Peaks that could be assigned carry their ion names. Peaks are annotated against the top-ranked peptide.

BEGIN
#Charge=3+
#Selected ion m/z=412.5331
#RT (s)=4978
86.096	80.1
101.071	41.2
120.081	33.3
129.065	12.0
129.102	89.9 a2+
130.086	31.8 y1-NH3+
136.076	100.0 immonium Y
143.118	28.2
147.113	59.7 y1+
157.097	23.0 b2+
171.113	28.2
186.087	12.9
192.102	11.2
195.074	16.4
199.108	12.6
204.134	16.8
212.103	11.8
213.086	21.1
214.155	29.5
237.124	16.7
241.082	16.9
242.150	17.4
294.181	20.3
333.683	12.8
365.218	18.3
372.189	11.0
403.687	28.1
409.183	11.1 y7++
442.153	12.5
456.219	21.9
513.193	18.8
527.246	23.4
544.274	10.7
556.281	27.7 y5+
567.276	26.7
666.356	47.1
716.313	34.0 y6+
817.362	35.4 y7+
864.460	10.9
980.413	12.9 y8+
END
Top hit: VGVYTC(cam)GAH(cam)SK
Match confidence: 0.70
Neutral mass: 1234.577 Da

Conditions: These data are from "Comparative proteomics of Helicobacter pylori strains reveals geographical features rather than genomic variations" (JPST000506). Sample details: organism: Helicobacter pylori. The proteins had been digested by trypsin.